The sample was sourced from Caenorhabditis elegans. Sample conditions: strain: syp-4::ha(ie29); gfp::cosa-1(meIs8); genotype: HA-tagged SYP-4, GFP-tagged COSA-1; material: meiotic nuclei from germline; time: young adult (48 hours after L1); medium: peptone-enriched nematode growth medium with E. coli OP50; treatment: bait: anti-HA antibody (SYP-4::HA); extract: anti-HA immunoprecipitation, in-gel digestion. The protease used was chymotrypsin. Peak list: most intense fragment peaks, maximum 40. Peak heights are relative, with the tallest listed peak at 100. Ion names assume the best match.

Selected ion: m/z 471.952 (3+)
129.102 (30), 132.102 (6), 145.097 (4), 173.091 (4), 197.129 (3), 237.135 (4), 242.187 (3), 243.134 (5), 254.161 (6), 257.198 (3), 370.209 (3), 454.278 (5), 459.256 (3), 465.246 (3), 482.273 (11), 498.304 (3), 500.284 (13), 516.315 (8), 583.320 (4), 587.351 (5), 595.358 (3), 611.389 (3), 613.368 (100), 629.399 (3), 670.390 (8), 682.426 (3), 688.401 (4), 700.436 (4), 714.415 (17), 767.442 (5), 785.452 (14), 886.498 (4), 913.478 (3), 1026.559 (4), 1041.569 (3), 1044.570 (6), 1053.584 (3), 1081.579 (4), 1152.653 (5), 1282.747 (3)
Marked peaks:
y1: 132.102
internal-AT-CO: 145.097
internal-AT: 173.091
b2: 242.187
y2-H2O: 243.134
internal-PR: 254.161
internal-KK: 257.198
internal-TPRV: 454.278
internal-PRVE: 482.273
y4-H2O: 498.304
y4: 516.315
y5-H2O: 595.358
b6-H2O: 611.389
y5: 613.368
b6: 629.399
b7-H2O: 682.426
b7: 700.436
y6: 714.415
y7-H2O: 767.442
y7: 785.452
y8: 886.498
y10-H2O: 1026.559
y10: 1044.570
b12: 1282.747
Possible identities: {"LKKSATATPRVEL": "secure, 99%"}
Modified residues: none
Calculated monoisotopic mass: 1412.8351 Da
Cleavages seen: 8 of 12
Source protein: Ribosome production factor 2 homolog (Y54E10A.10, Q9N3F0)
Location: 200-212
Measured neutral mass: 1412.834 Da
Cleavage: one end was not made by the enzyme
Residues the ladder does not order: L1-K2, S4-A5, R10-E12